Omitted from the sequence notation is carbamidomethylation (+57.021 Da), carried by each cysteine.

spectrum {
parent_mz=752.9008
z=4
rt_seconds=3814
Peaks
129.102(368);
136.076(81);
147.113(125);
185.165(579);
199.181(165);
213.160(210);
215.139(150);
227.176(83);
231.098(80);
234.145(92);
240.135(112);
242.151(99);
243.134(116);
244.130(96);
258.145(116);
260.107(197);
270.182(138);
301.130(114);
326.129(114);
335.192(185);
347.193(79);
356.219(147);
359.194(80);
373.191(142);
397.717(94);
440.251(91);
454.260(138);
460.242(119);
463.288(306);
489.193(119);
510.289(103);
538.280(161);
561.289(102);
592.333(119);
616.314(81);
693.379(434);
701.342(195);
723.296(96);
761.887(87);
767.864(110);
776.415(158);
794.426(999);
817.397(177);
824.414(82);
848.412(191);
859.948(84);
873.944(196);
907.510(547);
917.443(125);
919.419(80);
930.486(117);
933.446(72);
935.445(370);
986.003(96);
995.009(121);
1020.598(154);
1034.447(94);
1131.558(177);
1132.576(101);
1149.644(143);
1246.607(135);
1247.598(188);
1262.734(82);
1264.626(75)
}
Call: VIGMHYFSPVDKMQLLEIITTEKTSK (0.99)
Modified residues: none; Formula: C136H222N32O40S2; Calculated monoisotopic mass: 3007.5763 Da; Precursor mass error: -0.7 ppm; Explained intensity: 88%; Source protein: Trifunctional enzyme subunit alpha, mitochondrial (HADHA, P40939); Position in protein: 494-519
Matched peaks: y1-H2O (129.102), Imm-Y (136.076), y1 (147.113), a2 (185.165), LL-CO internal (199.181), b2 (213.160), IT internal (215.139), LL internal (227.176), TE internal (231.098), y2 (234.145), EK-H2O internal (240.135), QL internal (242.151), LE internal (243.134), DK internal (244.130), EK internal (258.145), MQ internal (260.107), b3 (270.182), HY internal (301.130), GMH internal (326.129), y3 (335.192), y6^2+ (347.193), LLE internal (356.219), TEK internal (359.194), MQL internal (373.191), y7^2+ (397.717), PVDK internal (440.251), y8^2+ (454.260), TTEK internal (460.242), y4 (463.288), GMHY internal (489.193), a5 (510.289), b5 (538.280), y5 (592.333), y6 (693.379), b6 (701.342), y7-H2O (776.415), y7 (794.426), b14^2+ (817.397), b7 (848.412), b15^2+ (873.944), y8 (907.510), b8-H2O (917.443), b16^2+ (930.486), b8 (935.445), b17-H2O^2+ (986.003), b17^2+ (995.009), y9 (1020.598), b10 (1131.558), y10 (1149.644), b11 (1246.607), y11 (1262.734)

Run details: The sample is from Homo sapiens. Recorded for this sample: clinical group: histologically normal; time: fetal; material: ovary; extract: basic reversed-phase peptide fractionation; method: basic reversed-phase fractionation, LTQ Orbitrap Elite; fraction: 03. Protease used: trypsin. Fragment ions were generated by HCD.